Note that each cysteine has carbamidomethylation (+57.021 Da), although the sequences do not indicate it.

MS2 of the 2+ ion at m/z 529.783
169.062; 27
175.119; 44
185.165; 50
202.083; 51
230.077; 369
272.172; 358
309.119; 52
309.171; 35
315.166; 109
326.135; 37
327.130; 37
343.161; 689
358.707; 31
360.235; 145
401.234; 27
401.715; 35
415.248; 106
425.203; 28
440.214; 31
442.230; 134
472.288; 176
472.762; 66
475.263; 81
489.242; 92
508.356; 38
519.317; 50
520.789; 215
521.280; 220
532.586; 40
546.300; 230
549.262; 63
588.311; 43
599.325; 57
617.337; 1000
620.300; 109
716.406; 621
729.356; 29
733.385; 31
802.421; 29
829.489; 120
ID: NDLVAADGRK - 99%
Modified residues: none | Molecular formula: C43H75N15O16 | Intensity explained: 69% | Protein match: lipoate--protein ligase (TGME49_271820, S8EYM8) | Protein positions: 247-256 | Organism: Toxoplasma gondii | Neutral mass: 1057.551 Da
Assigned peaks: 202.083 a2 | 230.077 b2 | 309.171 y6^2 | 315.166 a3 | 326.135 b3-17 | 343.161 b3 | 358.707 y7^2 | 360.235 y3 | 415.248 y8^2 | 425.203 b4-17 | 442.230 b4 | 472.762 y9^2 | 475.263 y4 | 546.300 y5 | 599.325 y6-18 | 617.337 y6 | 716.406 y7 | 829.489 y8

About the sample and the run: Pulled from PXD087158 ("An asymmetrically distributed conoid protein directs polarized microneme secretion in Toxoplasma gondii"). The analysed material came from Toxoplasma gondii ME49. Sample details: extract: streptavidin enrichment of biotinylated proteins, in-gel tryptic digest. Proteolytic enzyme: trypsin.